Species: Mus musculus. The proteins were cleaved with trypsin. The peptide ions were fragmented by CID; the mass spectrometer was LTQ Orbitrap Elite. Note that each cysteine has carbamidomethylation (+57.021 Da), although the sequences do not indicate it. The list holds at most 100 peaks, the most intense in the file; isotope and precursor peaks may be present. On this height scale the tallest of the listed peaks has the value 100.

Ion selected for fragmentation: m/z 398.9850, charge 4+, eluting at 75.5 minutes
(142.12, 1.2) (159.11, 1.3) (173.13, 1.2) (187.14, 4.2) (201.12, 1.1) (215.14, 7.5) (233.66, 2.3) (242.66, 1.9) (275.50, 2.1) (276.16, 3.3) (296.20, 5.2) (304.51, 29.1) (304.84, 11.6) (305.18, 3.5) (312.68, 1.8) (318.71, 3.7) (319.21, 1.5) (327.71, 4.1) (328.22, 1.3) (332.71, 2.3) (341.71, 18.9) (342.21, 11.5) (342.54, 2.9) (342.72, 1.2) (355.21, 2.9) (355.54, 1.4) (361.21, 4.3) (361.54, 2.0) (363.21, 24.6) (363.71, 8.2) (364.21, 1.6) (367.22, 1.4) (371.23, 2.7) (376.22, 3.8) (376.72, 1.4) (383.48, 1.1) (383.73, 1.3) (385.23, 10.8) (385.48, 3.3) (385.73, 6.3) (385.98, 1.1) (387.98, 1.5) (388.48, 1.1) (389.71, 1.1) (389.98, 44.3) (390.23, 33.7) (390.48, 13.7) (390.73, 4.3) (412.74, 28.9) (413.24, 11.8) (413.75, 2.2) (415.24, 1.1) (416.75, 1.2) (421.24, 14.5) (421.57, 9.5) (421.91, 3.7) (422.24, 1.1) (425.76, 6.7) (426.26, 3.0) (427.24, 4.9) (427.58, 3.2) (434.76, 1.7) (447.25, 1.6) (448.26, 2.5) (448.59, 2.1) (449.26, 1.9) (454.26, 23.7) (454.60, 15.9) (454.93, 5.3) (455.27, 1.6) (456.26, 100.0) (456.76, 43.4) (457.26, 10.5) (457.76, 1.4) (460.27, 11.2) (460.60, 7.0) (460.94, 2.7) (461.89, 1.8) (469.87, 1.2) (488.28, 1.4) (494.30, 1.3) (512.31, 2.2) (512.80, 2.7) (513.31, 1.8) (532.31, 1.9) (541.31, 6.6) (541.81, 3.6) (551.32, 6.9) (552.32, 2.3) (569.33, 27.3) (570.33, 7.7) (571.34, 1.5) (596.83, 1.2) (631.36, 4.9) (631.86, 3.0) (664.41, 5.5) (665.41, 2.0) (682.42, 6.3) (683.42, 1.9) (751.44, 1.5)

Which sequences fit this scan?
LTVPTGLSVTSPHKR [0.99]

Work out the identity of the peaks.
456.26 = y8++; 456.76 = y8++ isotope; 304.51 = y8+++; 412.74 = y7++; 569.33 = b6+; 363.21 = y6++; 413.24 = y7++ isotope; 304.84 = y8+++ isotope; 460.27 = y13+++; 457.26 = y8++ 2nd isotope; 363.71 = y6++ isotope; 570.33 = b6+ isotope; 215.14 = b2+; 460.60 = y13+++ isotope; 551.32 = b6-H2O+; 541.31 = y10++; 682.42 = b7+; 664.41 = b7-H2O+; 296.20 = b3-H2O+; 427.24 = y12+++; 631.36 = y12-H2O++; 361.21 = y10+++; 187.14 = a2+; 541.81 = y10++ isotope; 305.18 = y8+++ 2nd isotope; 427.58 = y12+++ isotope; 631.86 = y12-H2O++ isotope; 460.94 = y13+++ 2nd isotope; 512.80 = y9++; 552.32 = b6-H2O+ isotope; 413.75 = y7++ 2nd isotope; 512.31 = b5+; 275.50 = y7+++; 361.54 = y10+++ isotope; 665.41 = b7-H2O+ isotope; 532.31 = y10-H2O++; 683.42 = b7+ isotope; 513.31 = y9++ isotope; 312.68 = y5++; 447.25 = y8-H2O++; 364.21 = y6++ 2nd isotope; 751.44 = b8-H2O+; 571.34 = b6+ 2nd isotope; 457.76 = y8++ 3rd isotope; 494.30 = b5-H2O+; 173.13 = internal-TV-CO; 201.12 = internal-TV

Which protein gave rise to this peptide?
Anion exchange protein 3 (Slc4a3, P16283), residues 949 to 963.